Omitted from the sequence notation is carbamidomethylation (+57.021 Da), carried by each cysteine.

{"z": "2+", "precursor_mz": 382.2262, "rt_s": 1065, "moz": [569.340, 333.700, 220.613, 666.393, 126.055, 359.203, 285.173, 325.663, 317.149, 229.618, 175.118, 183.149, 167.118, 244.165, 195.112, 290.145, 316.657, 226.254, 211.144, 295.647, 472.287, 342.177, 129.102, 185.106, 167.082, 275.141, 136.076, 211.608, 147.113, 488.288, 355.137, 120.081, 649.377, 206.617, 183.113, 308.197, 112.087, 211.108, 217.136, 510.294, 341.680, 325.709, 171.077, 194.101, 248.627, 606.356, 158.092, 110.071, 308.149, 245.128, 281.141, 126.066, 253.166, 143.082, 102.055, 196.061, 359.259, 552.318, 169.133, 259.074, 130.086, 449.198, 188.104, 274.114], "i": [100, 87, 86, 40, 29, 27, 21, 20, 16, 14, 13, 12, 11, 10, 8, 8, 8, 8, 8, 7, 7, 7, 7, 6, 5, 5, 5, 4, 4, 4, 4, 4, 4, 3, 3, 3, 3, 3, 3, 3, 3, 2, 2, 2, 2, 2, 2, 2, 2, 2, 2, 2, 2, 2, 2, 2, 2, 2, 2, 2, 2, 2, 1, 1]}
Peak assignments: y1 +R 175.118, y3 +PS 359.203, y4 +L 472.287, y5 +P 569.340, y5²⁺ 285.173, y6 +P 666.393, y6²⁺ 333.700, b2 +PP 195.112, y1-NH3 158.092, y3-NH3 342.177, y5-NH3 552.318, a2 167.118, int. PL-CO 183.149, int. PL 211.144, int. PPL 308.197, immonium R-NH3 112.087
Candidate peptides: {"PPPLPSR": "99%"}
Modified residues: none; Chemical formula: C35H58N10O9; Theoretical neutral mass: 762.4388 Da; Intensity explained: 53%; Cleavages seen: 5 of 6; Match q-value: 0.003; Observed mass: 762.438 Da; Specificity: one end was not made by the enzyme; Residues whose order the peaks leave open: P5-S6

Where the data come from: The digestion used trypsin. The mass spectrometer used for acquisition was Orbitrap Exploris 480.